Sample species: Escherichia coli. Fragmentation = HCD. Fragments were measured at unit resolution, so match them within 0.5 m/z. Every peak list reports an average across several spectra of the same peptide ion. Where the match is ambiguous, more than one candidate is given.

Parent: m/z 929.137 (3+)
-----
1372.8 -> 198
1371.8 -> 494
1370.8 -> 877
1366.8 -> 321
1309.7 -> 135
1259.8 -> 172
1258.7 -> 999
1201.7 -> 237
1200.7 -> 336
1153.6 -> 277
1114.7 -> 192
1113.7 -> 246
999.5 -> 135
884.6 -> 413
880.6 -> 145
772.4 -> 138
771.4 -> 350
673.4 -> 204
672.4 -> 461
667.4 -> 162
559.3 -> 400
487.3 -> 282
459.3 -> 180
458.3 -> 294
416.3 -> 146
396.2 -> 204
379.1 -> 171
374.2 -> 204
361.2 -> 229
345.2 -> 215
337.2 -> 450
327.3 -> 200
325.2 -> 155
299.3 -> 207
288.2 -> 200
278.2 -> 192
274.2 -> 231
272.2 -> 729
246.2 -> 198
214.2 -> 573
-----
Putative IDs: {"N[Deamidated]AGTAM[Oxidation]RPLAAALC[Carbamidomethyl]LGSNDIVLTGEPR": "about even", "NAGTAM[Oxidation]RPLAAALC[Carbamidomethyl]LGSN[Deamidated]DIVLTGEPR": "about even"}
The doubt is over which residue is modified.
From protein: 3-phosphoshikimate 1-carboxyvinyltransferase (aroA, P0A6D3)
Fragment assignments for the leading candidate: 1370.8 is y13 | 272.2 is y2 | 1371.8 is y13 isotope | 672.4 is y6 | 884.6 is y8 | 559.3 is y5 | 771.4 is y7 | 1200.7 is y11 | 458.3 is y4 | 1113.7 is y10 | 1201.7 is y11 isotope | 345.2 is b4 | 673.4 is y6 isotope | 327.3 is b4-H2O | 1114.7 is y10 isotope | 416.3 is b5 | 772.4 is y7 isotope | 999.5 is y9